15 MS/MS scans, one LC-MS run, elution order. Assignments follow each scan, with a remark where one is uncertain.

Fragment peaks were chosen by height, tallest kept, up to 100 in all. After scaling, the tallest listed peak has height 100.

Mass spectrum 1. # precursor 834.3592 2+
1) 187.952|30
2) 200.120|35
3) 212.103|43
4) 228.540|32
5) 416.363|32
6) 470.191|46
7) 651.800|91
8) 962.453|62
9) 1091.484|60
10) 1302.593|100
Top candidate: YSDPNEENTDENLK
Est. probability: 60%
Peak annotations: int. PN (212.103), int. PNEE (470.191), y11++ (651.800), y8 (962.453), y9 (1091.484), y11 (1302.593)

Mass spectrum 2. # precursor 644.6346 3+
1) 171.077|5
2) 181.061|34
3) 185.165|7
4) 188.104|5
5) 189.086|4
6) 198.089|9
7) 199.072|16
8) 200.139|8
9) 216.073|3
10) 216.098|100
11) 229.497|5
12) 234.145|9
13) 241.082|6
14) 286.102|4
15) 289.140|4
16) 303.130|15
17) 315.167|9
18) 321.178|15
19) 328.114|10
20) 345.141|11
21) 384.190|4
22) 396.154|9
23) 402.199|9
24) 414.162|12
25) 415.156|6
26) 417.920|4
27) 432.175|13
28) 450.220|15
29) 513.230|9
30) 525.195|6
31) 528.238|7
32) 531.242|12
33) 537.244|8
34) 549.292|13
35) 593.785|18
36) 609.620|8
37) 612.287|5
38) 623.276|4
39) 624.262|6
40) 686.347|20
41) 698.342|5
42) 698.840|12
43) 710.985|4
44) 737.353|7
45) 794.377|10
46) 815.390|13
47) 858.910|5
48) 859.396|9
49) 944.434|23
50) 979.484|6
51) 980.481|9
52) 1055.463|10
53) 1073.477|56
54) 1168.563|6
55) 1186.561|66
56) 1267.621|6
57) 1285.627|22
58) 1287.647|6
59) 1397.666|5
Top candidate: SQESSQVIEEEHVESSK
Est. probability: 99%
Peak annotations: a2 (188.104), b2-H2O (198.089), b2-NH3 (199.072), b2 (216.098), y2 (234.145), int. SSQ (303.130), int. SQV (315.167), y3 (321.178), b3-NH3 (328.114), b3 (345.141), int. EEH (396.154), int. SSQV (402.199), b4-H2O (414.162), b4 (432.175), y4 (450.220), int. EEEH (525.195), y9-H2O++ (528.238), y9++ (537.244), y5 (549.292), y10++ (593.785), y6 (686.347), y12-H2O++ (698.342), y12-NH3++ (698.840), y14++ (794.377), y7 (815.390), y15++ (858.910), y8 (944.434), y9-H2O (1055.463), y9 (1073.477), y10-H2O (1168.563), y10 (1186.561), y11-H2O (1267.621), y11 (1285.627)

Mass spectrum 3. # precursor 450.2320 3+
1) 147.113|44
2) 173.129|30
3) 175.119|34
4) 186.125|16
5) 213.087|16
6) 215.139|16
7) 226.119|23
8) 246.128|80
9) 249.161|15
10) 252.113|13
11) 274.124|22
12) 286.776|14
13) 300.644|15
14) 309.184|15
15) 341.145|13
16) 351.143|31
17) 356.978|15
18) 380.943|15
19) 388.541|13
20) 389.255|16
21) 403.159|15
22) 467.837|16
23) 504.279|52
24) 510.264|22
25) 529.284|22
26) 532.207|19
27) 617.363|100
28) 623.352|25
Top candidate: C(+57.02)IEETVLDNKK
Est. probability: 99%
Peak annotations: y1 (147.113), a2 (246.128), b2 (274.124), y5++ (309.184), y3 (389.255), b3 (403.159), y4 (504.279), y9-H2O++ (529.284), b4 (532.207), y5 (617.363)

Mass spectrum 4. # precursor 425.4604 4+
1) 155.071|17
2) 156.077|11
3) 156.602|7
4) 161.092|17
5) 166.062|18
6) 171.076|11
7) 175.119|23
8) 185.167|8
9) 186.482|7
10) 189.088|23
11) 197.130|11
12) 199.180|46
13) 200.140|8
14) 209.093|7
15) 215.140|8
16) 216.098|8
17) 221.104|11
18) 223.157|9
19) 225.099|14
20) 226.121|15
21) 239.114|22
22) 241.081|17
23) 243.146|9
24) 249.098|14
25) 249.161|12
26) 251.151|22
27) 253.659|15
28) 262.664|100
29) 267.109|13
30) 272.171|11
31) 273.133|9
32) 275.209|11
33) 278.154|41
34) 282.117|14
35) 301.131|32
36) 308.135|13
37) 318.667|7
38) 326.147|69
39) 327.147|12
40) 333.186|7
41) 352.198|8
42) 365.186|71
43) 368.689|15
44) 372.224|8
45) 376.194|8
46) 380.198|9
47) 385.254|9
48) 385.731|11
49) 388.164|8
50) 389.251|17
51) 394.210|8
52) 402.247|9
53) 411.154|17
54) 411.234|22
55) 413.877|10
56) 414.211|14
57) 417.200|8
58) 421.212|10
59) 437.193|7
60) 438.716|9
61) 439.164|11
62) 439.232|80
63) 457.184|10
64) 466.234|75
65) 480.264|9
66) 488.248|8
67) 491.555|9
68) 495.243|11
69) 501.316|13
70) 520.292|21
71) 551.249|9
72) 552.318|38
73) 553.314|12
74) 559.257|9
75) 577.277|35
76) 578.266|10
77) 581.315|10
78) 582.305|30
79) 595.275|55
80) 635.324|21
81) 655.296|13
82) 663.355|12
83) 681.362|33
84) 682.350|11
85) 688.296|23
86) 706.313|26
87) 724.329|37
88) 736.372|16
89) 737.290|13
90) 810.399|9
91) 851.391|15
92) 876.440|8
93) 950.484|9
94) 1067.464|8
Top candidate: IIYHSSFDTDMNKK
Est. probability: 90%
Peak annotations: a2 (199.180), y2 (275.209), y6++ (368.689), b3-H2O (372.224), y3 (389.251), y7-H2O++ (417.200), y11+++ (437.193), y12+++ (491.555), y4 (520.292), y5 (635.324), y11++ (655.296), y6 (736.372), y7 (851.391), y9-H2O (1067.464)

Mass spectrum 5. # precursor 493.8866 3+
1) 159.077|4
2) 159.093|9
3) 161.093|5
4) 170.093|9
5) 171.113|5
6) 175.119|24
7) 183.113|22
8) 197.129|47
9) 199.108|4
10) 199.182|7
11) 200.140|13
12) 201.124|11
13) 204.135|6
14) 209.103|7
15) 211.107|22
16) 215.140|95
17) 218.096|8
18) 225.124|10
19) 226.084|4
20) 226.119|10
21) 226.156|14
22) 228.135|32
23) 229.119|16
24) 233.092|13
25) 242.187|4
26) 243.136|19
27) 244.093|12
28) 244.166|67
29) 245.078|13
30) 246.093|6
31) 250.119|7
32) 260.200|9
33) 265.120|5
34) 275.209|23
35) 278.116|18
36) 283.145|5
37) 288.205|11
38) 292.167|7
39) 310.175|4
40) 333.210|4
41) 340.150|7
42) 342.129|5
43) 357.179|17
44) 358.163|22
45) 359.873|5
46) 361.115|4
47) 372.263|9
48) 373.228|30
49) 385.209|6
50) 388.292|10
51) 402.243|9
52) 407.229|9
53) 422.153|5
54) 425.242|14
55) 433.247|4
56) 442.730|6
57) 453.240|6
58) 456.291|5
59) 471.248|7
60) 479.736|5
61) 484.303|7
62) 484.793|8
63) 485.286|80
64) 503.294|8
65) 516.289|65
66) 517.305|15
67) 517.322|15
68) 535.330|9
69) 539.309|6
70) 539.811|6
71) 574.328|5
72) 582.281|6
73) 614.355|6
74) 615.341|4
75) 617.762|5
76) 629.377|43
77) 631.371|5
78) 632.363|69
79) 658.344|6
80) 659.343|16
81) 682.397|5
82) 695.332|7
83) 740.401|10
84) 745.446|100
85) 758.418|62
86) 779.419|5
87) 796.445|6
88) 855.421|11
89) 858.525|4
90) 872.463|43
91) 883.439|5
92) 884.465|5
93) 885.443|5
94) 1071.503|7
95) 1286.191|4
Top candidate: YNMDC(+57.02)NFYKPK
Est. probability: 90%
Peak annotations: y2-H2O (226.156), y2 (244.166), a2 (250.119), b2 (278.116), y3 (372.263), y4 (535.330), y5 (682.397), y6-NH3 (779.419), y6 (796.445), y8 (1071.503)
Likely interfering peptide: LNELNNLR, 2+, precursor 493.28. Ions: y1 (175.119), b2 (228.135), y2 (288.205), b3 (357.179), y4 (516.289), y5 (629.377), y6 (758.418), y7 (872.463)

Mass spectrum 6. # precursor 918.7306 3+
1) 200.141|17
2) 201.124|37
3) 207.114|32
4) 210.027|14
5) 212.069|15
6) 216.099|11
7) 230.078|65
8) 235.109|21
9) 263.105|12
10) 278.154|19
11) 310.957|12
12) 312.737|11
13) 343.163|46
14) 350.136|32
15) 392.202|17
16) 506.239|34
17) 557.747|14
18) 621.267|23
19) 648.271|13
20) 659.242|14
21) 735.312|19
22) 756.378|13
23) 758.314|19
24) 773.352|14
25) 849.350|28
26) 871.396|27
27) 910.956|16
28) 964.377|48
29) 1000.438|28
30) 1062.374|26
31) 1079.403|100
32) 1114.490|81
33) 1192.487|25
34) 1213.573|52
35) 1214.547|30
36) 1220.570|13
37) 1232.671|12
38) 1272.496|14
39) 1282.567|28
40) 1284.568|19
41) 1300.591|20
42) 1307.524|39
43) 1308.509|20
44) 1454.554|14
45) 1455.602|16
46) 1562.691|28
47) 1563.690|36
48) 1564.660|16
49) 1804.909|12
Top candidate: DNLIYHDENVSFDIDDNNDNNMK
Est. probability: 99%
Peak annotations: int. SF-CO (207.114), b2-H2O (212.069), b2 (230.078), int. SF (235.109), int. FD (263.105), y2 (278.154), b3 (343.163), int. SFD (350.136), y3 (392.202), y4 (506.239), b9++ (557.747), y5 (621.267), y6 (735.312), b6 (756.378), y7 (849.350), b7 (871.396), y8 (964.377), b8 (1000.438), y9-NH3 (1062.374), y9 (1079.403), b9 (1114.490), y10 (1192.487), b11-H2O (1282.567), b11 (1300.591), y11 (1307.524), b13 (1562.691), b13 13C (1563.690)

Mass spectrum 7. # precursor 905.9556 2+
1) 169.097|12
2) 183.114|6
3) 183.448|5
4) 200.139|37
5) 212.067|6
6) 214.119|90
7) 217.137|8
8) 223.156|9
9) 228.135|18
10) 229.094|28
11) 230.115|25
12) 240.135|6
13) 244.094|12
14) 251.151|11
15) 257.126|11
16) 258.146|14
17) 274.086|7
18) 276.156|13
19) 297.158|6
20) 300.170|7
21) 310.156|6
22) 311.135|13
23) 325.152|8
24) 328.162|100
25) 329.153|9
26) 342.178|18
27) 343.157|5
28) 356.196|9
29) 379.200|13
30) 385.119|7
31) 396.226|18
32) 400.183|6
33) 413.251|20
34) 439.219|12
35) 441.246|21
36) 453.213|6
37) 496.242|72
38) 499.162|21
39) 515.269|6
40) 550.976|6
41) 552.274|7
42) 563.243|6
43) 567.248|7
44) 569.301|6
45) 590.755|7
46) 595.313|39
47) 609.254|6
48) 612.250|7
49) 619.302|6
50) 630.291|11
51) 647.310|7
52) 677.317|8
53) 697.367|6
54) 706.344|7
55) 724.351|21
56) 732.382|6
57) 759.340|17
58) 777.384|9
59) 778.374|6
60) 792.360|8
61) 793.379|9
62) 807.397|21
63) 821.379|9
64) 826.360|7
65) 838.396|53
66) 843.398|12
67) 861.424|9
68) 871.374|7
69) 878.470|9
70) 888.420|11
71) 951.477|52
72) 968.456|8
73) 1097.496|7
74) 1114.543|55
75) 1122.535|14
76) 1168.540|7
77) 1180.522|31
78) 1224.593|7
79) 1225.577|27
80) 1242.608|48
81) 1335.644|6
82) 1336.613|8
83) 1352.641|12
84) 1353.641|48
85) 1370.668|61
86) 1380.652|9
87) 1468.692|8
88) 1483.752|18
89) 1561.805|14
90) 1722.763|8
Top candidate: VNNIQQYINEVGYEK
Est. probability: 99%
Peak annotations: int. NI-CO (200.139), b2 (214.119), int. NI (228.135), int. NN (229.094), int. NE (244.094), int. QQ (257.126), y2-H2O (258.146), y2 (276.156), a3 (300.170), b3-H2O (310.156), b3-NH3 (311.135), b3 (328.162), int. NNI (342.178), int. NIQ (356.196), int. NEVG (400.183), a4 (413.251), y3 (439.219), b4 (441.246), y4 (496.242), b5-NH3 (552.274), b5 (569.301), y5 (595.313), y11-NH3++ (677.317), b6 (697.367), y6-H2O (706.344), y6 (724.351), y7-NH3 (821.379), y7 (838.396), b7-NH3 (843.398), y8 (951.477), y9 (1114.543), y10-H2O (1224.593), y10-NH3 (1225.577), y10 (1242.608), y11-H2O (1352.641), y11-NH3 (1353.641), y11 (1370.668), y12 (1483.752)

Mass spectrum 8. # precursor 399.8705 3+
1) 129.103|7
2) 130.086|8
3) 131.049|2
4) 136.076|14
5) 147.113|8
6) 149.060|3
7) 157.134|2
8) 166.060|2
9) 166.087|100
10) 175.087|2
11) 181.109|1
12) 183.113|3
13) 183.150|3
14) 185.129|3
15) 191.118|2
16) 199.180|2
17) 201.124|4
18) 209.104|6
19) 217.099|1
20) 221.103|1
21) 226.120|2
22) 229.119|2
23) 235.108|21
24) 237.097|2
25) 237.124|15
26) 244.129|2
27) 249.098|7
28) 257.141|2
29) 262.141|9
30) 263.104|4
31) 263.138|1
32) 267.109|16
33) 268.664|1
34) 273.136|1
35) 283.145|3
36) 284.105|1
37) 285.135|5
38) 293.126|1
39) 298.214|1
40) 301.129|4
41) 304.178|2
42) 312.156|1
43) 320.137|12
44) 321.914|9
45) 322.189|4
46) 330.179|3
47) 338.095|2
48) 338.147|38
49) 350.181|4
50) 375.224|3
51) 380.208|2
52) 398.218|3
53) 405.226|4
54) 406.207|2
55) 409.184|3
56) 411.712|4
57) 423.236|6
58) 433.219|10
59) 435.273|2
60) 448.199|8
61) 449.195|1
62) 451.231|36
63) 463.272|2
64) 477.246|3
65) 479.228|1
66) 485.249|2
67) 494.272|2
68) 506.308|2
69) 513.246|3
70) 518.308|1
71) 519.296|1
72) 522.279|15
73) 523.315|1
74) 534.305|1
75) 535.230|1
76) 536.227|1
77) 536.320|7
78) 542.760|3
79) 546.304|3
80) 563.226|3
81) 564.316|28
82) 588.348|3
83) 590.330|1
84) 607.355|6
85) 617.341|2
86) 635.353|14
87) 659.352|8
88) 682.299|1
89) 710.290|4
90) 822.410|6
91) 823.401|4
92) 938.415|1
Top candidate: IDFYHFIDK
Est. probability: 90%
Peak annotations: y1-H2O (129.103), y1-NH3 (130.086), immonium Y (136.076), y1 (147.113), a2 (201.124), b2 (229.119), y2-H2O (244.129), y2 (262.141), y5++ (330.179), y3 (375.224), y6++ (411.712), y7++ (485.249), y8++ (542.760), y5 (659.352), y6 (822.410)

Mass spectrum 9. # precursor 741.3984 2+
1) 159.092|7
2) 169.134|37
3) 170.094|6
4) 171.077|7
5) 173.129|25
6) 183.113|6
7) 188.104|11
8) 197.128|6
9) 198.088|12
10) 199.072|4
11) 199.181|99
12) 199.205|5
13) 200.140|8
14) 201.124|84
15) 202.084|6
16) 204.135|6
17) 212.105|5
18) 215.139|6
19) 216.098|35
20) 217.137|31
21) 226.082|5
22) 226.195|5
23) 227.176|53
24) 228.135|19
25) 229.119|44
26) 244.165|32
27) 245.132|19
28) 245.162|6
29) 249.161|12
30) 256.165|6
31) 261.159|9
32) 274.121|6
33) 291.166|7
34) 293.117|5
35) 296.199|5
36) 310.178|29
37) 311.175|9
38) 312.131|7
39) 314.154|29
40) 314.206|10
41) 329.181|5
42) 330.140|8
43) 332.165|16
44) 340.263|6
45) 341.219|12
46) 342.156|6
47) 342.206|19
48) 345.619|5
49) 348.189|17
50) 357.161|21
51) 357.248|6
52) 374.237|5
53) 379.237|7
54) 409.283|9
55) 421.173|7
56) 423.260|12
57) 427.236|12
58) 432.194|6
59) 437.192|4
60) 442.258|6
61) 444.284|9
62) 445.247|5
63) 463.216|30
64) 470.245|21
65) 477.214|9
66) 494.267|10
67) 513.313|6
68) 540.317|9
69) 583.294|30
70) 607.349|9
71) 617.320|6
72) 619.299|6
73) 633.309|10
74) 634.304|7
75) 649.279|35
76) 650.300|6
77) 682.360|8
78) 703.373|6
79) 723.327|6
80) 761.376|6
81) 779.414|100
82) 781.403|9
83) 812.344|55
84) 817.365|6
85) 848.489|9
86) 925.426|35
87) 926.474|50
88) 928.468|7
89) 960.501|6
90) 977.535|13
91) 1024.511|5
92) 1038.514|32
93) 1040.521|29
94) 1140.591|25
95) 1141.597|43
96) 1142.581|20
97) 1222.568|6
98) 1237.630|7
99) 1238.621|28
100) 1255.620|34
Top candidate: LLNTNFPVC(+57.02)IYK
Est. probability: 99%
Peak annotations: a2 (199.181), b2 (227.176), y2 (310.178), int. NTN-H2O (312.131), int. LNT (329.181), int. NTN (330.140), b3 (341.219), int. PVC(+57.02) (357.161), y3 (423.260), b4 (442.258), int. PVC(+57.02)I (470.245), y4 (583.294), y10-H2O++ (619.299), int. PVC(+57.02)IY (633.309), y5 (682.360), b6 (703.373), y6 (779.414), y7 (926.474), y8 (1040.521), y10 (1255.620)

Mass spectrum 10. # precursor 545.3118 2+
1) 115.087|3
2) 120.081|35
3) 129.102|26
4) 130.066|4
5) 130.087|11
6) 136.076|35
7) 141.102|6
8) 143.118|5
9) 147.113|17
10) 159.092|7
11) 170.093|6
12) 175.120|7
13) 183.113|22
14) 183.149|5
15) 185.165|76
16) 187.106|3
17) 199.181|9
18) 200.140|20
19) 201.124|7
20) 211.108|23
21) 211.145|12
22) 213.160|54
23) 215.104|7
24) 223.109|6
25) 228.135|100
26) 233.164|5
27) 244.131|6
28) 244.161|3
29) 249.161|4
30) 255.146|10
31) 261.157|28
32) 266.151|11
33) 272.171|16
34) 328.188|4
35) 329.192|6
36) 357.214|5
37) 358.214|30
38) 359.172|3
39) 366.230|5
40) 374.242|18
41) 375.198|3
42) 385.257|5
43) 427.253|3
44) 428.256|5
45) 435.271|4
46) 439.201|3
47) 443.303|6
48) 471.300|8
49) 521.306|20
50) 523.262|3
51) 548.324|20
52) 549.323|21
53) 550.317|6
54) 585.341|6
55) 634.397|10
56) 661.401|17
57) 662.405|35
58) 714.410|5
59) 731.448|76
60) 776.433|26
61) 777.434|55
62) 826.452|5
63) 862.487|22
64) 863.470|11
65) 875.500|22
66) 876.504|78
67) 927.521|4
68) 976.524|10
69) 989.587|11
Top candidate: LNMPLFINK
Est. probability: 99%
Peak annotations: immonium F (120.081), y1-H2O (129.102), y1-NH3 (130.087), y1 (147.113), a2 (200.140), b2-NH3 (211.108), b2 (228.135), y2-NH3 (244.131), y2 (261.157), y3-NH3 (357.214), int. PLF (358.214), b3 (359.172), y6++ (366.230), y3 (374.242), b4-NH3 (439.201), int. PLFI (471.300), y4 (521.306), int. PLFIN (585.341), y5 (634.397), y6 (731.448), y7 (862.487), y8 (976.524)
Likely interfering peptide: VLVDIYIPR, 2+, precursor 544.33. Ions: y1 (175.120), b2 (213.160), y2 (272.171), y3 (385.257), y4 (548.324), y5 (661.401), y6 (776.433), y7 (875.500)

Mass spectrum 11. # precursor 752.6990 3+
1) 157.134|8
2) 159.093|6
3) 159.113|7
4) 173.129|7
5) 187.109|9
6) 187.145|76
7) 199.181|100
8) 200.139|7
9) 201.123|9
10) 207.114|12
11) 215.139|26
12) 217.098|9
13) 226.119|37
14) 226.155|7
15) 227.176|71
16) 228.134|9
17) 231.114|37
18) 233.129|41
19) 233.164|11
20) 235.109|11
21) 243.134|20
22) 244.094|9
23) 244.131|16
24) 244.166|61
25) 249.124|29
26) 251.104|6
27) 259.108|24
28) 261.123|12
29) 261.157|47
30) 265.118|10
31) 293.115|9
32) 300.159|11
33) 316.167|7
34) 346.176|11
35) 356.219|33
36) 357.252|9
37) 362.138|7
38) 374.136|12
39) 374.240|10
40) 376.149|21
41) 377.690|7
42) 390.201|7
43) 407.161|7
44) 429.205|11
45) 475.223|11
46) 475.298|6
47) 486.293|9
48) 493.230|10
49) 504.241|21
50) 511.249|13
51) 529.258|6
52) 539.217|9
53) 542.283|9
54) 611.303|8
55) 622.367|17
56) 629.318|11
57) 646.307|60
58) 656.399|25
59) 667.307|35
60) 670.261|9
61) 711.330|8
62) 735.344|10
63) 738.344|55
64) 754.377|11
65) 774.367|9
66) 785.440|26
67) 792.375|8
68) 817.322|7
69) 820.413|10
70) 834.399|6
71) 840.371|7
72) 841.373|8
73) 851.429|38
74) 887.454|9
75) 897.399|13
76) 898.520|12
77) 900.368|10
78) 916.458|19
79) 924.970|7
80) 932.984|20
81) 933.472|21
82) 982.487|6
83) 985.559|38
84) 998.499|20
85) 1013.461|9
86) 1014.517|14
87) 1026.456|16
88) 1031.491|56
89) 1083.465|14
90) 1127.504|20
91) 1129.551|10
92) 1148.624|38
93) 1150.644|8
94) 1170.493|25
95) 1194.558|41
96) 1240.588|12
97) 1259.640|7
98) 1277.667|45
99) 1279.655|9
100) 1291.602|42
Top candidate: EFDPQGLDKDLFLAYNENK
Est. probability: 99%
Peak annotations: y2-NH3 (244.131), a2 (249.124), b2-H2O (259.108), y2 (261.157), b3-H2O (374.136), y3 (390.201), int. YNE (407.161), y4 (504.241), int. PQGLD (511.249), y5 (667.307), y6 (738.344), y14++ (820.413), y7-NH3 (834.399), y7 (851.429), y16++ (932.984), y8 (998.499), b9-NH3 (1013.461), b10-H2O (1127.504), b11-H2O (1240.588)
Likely interfering peptide: ILEYSIEGIEIPK, 2+, precursor 752.42. Ions: b2 (227.176), y2 (244.166), b3 (356.219), y3 (357.252), y4 (486.293), y6 (656.399), y7 (785.440), y9 (985.559), y10 (1148.624), y11 (1277.667)

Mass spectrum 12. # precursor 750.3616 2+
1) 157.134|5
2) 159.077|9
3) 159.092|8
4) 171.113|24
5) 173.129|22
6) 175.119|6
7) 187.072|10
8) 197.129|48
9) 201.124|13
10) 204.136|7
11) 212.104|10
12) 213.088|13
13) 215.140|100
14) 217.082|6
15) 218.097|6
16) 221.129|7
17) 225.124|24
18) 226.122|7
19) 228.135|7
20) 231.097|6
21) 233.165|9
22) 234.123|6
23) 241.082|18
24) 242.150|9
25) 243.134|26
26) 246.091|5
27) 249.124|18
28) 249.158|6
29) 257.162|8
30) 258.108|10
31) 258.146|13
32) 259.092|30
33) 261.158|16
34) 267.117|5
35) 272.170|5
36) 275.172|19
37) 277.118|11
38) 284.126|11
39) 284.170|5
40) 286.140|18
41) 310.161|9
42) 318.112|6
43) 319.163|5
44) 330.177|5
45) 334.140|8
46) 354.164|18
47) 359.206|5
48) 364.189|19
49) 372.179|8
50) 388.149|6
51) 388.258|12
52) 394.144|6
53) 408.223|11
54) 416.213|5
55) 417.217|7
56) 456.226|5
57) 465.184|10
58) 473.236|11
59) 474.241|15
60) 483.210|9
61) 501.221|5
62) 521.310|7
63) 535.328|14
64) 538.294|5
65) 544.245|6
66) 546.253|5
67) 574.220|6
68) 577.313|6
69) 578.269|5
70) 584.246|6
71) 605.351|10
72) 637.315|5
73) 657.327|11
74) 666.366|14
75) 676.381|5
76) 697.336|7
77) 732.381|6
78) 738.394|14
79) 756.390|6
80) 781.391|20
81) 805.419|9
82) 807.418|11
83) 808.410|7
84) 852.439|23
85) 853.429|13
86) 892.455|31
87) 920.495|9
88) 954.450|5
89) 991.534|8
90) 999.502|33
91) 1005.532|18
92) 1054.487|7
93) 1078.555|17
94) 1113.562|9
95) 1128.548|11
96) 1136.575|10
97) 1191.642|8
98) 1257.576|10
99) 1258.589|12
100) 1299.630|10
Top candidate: EIEEFADMFIQK
Est. probability: 99%
Peak annotations: a2 (215.140), b2-H2O (225.124), b2 (243.134), y2-H2O (257.162), y2-NH3 (258.146), y2 (275.172), int. ADM (318.112), int. FAD (334.140), b3-H2O (354.164), b3 (372.179), y3 (388.258), int. DMF (394.144), int. FADM (465.184), b4-H2O (483.210), b4 (501.221), y4 (535.328), y5 (666.366), y6 (781.391), y7 (852.439), y8 (999.502), y9 (1128.548), y10 (1257.576), y10 13C (1258.589)

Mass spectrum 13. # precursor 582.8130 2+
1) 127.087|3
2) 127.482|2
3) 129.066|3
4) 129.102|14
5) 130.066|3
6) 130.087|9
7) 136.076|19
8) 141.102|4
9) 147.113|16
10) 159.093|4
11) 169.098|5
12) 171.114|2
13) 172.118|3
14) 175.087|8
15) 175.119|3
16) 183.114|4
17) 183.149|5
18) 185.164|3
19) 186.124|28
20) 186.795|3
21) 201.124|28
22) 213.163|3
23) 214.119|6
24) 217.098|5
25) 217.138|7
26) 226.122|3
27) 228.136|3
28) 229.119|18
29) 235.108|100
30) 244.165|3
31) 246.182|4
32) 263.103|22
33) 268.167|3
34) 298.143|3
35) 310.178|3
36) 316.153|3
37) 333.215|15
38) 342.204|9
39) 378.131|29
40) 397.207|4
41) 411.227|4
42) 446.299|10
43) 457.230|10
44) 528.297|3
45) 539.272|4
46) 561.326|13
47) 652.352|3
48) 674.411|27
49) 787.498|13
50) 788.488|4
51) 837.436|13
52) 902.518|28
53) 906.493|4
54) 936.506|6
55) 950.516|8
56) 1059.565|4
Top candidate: DFDIIDISVK
Est. probability: 99%
Peak annotations: y1-H2O (129.102), y1-NH3 (130.087), y1 (147.113), int. IS-H2O (183.114), int. IS (201.124), int. DI (229.119), a2 (235.108), y2 (246.182), b2 (263.103), int. DIS-H2O (298.143), int. DIS (316.153), y3 (333.215), int. DII (342.204), b3 (378.131), y4 (446.299), int. DIID (457.230), y5 (561.326), y6 (674.411), y7 (787.498), y8 (902.518)

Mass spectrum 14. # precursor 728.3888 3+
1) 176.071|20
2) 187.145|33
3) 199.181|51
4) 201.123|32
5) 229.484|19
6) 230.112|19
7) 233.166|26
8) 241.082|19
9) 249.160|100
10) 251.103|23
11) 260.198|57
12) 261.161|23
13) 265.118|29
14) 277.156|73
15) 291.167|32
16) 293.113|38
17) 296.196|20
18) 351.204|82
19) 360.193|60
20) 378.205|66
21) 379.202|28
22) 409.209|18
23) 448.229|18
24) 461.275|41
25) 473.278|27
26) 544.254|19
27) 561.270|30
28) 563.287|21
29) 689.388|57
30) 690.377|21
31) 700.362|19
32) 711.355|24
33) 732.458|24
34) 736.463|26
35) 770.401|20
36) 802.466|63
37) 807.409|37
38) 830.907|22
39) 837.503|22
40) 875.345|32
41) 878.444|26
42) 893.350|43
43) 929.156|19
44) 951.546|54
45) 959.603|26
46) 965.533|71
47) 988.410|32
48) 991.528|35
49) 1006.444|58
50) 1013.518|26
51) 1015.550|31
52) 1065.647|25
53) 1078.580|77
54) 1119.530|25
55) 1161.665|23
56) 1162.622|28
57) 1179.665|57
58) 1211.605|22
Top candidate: NNPHNNDSILINTYISIIK
Est. probability: 90%
Peak annotations: y3++ (187.145), y2 (260.198), y18+++ (690.377), y6 (736.463), y7 (837.503), b8-H2O (875.345), b8 (893.350), y8 (951.546), b9-H2O (988.410), b9 (1006.444), b10 (1119.530)

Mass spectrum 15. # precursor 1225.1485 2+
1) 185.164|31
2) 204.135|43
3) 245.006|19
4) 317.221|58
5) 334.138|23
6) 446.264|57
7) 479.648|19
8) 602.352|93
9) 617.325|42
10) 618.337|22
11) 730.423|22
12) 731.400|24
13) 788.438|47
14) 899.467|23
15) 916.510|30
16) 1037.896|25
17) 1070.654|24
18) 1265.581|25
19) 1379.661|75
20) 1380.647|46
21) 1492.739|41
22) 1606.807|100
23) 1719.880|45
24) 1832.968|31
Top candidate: IVAEGFLLNINSFDQWGVELGK
Est. probability: 90%
Peak annotations: a2 (185.164), y2 (204.135), y3 (317.221), y4 (446.264), y6 (602.352), b6 (617.325), b7 (730.423), y7 (788.438), y8-NH3 (899.467), y8 (916.510), y12 (1379.661), y13 (1492.739), y14 (1606.807), y15 (1719.880), y16 (1832.968)

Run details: Sample details: organism: Plasmodium falciparum; strain: NF54; extract: streptavidin pull-down of biotinylated proteins; method: nanoLC-MS/MS Orbitrap Exploris 480 DDA positive mode. Peptides were generated by digestion with trypsin. Dissociation method: HCD.